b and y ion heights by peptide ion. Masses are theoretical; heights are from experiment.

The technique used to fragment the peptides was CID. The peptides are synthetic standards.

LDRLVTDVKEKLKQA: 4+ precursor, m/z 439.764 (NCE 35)
193.113 1 b3++
218.114 17 y2
229.118 17 b2
230.150 20 y4++
249.655 10 b4++
282.180 2 y7+++
294.197 7 y5++
299.190 70 b5++
315.203 325 y8+++
346.208 14 y3
349.713 50 b6++
353.545 21 y9+++
358.719 20 y6++
385.219 32 b3
387.228 314 y10+++
407.227 58 b7++
420.250 41 y11+++
422.766 62 y7++
433.254 5 b11+++
457.945 4 y12+++
459.293 19 y4
472.300 311 y8++
498.303 92 b4
509.979 156 y13+++
513.647 51 b13+++
520.809 30 b9++
529.814 182 y9++
548.321 999 y14+++
556.333 101 b14+++
580.338 819 y10++
585.330 37 b10++
587.388 13 y5
597.372 125 b5
629.872 29 y11++
649.377 30 b11++
686.414 3 y12++
698.420 12 b6
705.919 2 b12++
716.430 23 y6
764.464 2 y13++
769.967 3 b13++
813.446 66 b7
844.525 7 y7
912.515 6 b8
943.594 7 y8
1040.610 1 b9
1169.652 1 b10

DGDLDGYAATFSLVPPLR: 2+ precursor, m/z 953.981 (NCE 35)
288.083 1 b3
288.203 1 y2
385.256 11 y3
401.167 2 b4
482.309 999 y4
515.308 1 y9++
516.194 12 b5
550.827 1 y10++
573.215 1 b6
581.377 96 y5
694.461 28 y6
696.388 8 y13++
736.278 39 b7
781.493 98 y7
807.316 44 b8
810.443 3 y15++
867.957 3 y16++
878.353 46 b9
928.561 65 y8
979.400 18 b10
1029.609 92 y9
1100.646 91 y10
1126.469 41 b11
1171.683 95 y11
1213.501 19 b12
1326.585 53 b13
1334.747 8 y12
1391.768 33 y13
1425.653 857 b14
1506.795 14 y14
1522.706 8 b15
1619.879 1 y15
1732.843 21 b17

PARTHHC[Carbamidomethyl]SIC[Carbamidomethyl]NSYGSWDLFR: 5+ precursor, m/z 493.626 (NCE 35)
163.103 1 b3++
169.097 16 b2
175.119 47 y1
188.440 4 b5+++
218.139 150 y3++
234.126 15 b6+++
275.653 148 y4++
282.156 17 b5++
287.470 12 b7+++
316.480 19 b8+++
322.187 769 y2
325.198 15 b3
350.686 32 b6++
354.175 102 b9+++
368.692 474 y5++
407.519 341 b10+++
412.208 177 y6++
426.246 277 b4
430.701 54 b7++
435.271 729 y3
440.719 237 y7++
445.533 266 b11+++
474.544 999 b12+++
522.251 166 y8++
530.759 105 b9++
547.905 521 b14+++
550.298 860 y4
565.767 166 y9++
610.774 134 b10++
622.788 100 y10++
638.942 193 b16+++
667.796 61 b11++
677.285 725 b17+++
680.293 10 y16+++
700.364 27 b6
711.312 112 b12++
713.976 10 y17+++
736.378 186 y5
759.346 7 y12++
789.688 11 y19+++
802.862 23 y13++
821.354 81 b14++
823.410 45 y6
860.394 2 b7
864.870 48 b15++
880.431 79 y7
1043.495 6 y8
1148.510 2 y18++

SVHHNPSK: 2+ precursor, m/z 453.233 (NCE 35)
147.113 25 y1
187.108 25 b2
223.124 8 y4++
231.116 5 b4++
234.145 17 y2
288.138 28 b5++
291.653 16 y5++
324.167 144 b3
331.198 107 y3
336.664 17 b6++
360.183 999 y6++
380.180 44 b7++
409.717 45 y7++
445.241 180 y4
461.226 24 b4
575.268 127 b5
582.299 277 y5
672.321 17 b6
719.358 125 y6
759.353 72 b7

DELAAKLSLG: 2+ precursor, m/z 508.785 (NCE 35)
189.123 134 y2
245.077 456 b2
259.171 3 y5++
276.155 59 y3
330.208 75 y7++
358.161 320 b3
371.211 13 b7++
386.750 157 y8++
389.239 127 y4
414.727 90 b8++
429.198 615 b4
451.271 65 y9++
471.269 548 b9++
500.235 864 b5
517.334 346 y5
588.372 999 y6
628.330 87 b6
659.409 820 y7
741.414 116 b7
772.493 472 y8
828.446 310 b8
941.530 9 b9

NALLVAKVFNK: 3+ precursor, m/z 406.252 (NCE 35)
131.081 1 y2++
147.113 7 y1
186.087 139 b2
204.616 7 y3++
254.150 45 y4++
261.156 7 y2
299.171 60 b3
318.197 32 y5++
353.716 63 y6++
355.732 14 b7++
403.250 2 y7++
408.224 2 y3
412.255 7 b4
459.792 335 y8++
507.293 52 y4
511.324 9 b5
516.334 999 y9++
535.821 18 b10++
551.853 212 y10++
582.361 5 b6
635.388 12 y5
706.425 9 y6
710.456 5 b7
805.493 4 y7
809.524 2 b8
918.577 1 y8
956.593 1 b9

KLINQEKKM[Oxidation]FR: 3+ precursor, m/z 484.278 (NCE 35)
161.597 1 y2++
175.119 51 y1
178.139 1 b3++
235.115 9 y3++
235.160 9 b4++
242.186 28 b2
299.163 21 y4++
299.190 21 b5++
322.187 29 y2
355.270 35 b3
363.210 115 y5++
363.711 115 b6++
427.731 26 y6++
427.758 26 b7++
469.223 181 y3
469.313 181 b4
491.761 37 y7++
491.806 37 b8++
548.782 999 y8++
565.324 11 b9++
597.318 72 y4
597.372 72 b5
605.324 417 y9++
661.866 668 y10++
725.413 12 y5
726.414 40 b6
854.455 12 y6
854.509 12 b7
982.514 2 y7
982.604 2 b8
1096.557 1 y8

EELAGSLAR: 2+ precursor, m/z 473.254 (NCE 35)
175.119 52 y1
246.156 186 y2
252.150 1 y5++
259.092 61 b2
287.669 2 y6++
344.211 170 y7++
359.240 250 y3
372.177 47 b3
408.732 4 y8++
443.214 49 b4
446.272 176 y4
500.235 5 b5
503.294 999 y5
574.331 372 y6
587.267 6 b6
687.415 145 y7
700.351 6 b7
771.388 6 b8
816.457 1 y8

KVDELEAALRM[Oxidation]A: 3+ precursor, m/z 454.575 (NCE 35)
172.102 1 b3++
197.099 20 y3++
228.171 33 b2
237.090 110 y2
253.641 110 y4++
289.160 250 y5++
293.166 36 b5++
324.679 387 y6++
343.198 52 b3
357.687 215 b6++
389.200 57 y7++
393.191 999 y3
393.206 999 b7++
428.724 501 b8++
445.742 320 y8++
472.240 108 b4
485.266 344 b9++
506.276 946 y4
510.263 12 y9++
563.317 307 b10++
577.313 419 y5
585.324 231 b5
617.311 28 y11++
636.834 468 b11++
648.350 267 y6
714.367 454 b6
777.392 27 y7
785.404 307 b7
856.441 139 b8
969.525 1 b9

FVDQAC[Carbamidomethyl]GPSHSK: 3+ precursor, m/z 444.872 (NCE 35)
147.113 5 y1
186.106 2 y3++
234.145 9 y2
247.144 84 b2
278.148 5 y5++
306.659 18 y6++
362.171 12 b3
371.204 8 y3
386.674 25 y7++
422.193 42 y8++
486.222 34 y9++
490.230 9 b4
543.735 999 y10++
550.235 6 b10++
555.289 17 y5
561.267 20 b5
593.269 130 y11++
612.310 30 y6
721.297 5 b6
772.341 12 y7
778.319 1 b7
843.378 14 y8
875.372 1 b8

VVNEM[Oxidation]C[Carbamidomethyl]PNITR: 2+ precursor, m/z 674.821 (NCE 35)
199.144 12 b2
276.167 197 y2
300.677 1 y5++
313.187 48 b3
380.692 3 y6++
389.251 51 y3
442.230 49 b4
454.210 41 y7++
503.294 28 y4
518.731 25 y8++
575.753 999 y9++
589.265 122 b5
600.346 486 y5
625.287 124 y10++
749.296 134 b6
760.377 410 y6
846.348 10 b7
907.412 284 y7
960.391 34 b8
1036.455 152 y8
1073.475 220 b9
1150.498 241 y9
1174.523 60 b10
1249.566 3 y10

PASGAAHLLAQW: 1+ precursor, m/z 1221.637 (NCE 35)
384.188 6 b5
404.193 1 y3
455.225 17 b6
517.277 4 y4
592.284 147 b7
630.361 6 y5
705.368 328 b8
767.420 101 y6
818.452 454 b9
838.457 35 y7
889.489 593 b10
909.494 10 y8
966.516 30 y9
1017.548 999 b11
1053.548 75 y10
1124.585 14 y11

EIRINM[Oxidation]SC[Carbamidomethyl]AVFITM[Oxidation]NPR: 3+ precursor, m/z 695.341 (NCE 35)
200.121 8 b3++
243.134 21 b2
267.129 23 y4++
272.172 124 y2
317.652 19 y5++
374.195 92 y6++
386.215 254 y3
387.202 313 b6++
399.235 38 b3
447.729 295 y7++
497.263 148 y8++
510.734 69 b8++
512.319 30 b4
533.250 367 y4
546.252 291 b9++
595.786 958 b10++
612.797 94 y10++
626.362 65 b5
634.298 999 y5
656.313 153 y11++
669.321 599 b11++
725.863 415 b12++
729.831 58 y12++
747.382 573 y6
773.397 43 b6
776.387 480 b13++
843.394 75 y14++
849.904 587 b14++
860.429 83 b7
894.450 830 y7
906.926 404 b15++
921.445 80 y15++
955.452 101 b16++
977.987 72 y16++
993.519 339 y8
1020.460 34 b8
1064.556 34 y9
1091.497 92 b9
1190.566 199 b10
1224.586 36 y10
1311.618 2 y11
1337.634 51 b11
1450.718 35 b12
1458.654 1 y12
1551.766 2 b13

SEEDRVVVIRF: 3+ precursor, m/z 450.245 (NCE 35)
166.086 59 y1
217.082 171 b2
218.139 18 y3++
267.674 32 y4++
309.130 14 b5++
317.208 40 y5++
322.187 26 y2
346.124 21 b3
358.664 102 b6++
408.198 220 b7++
435.271 211 y3
457.733 14 b8++
461.151 3 b4
502.306 140 y8++
514.275 6 b9++
534.340 374 y4
566.827 999 y9++
592.325 71 b10++
617.253 27 b5
631.349 57 y10++
633.408 82 y5
716.321 113 b6
732.477 7 y6
815.389 29 b7
888.578 1 y7
914.458 1 b8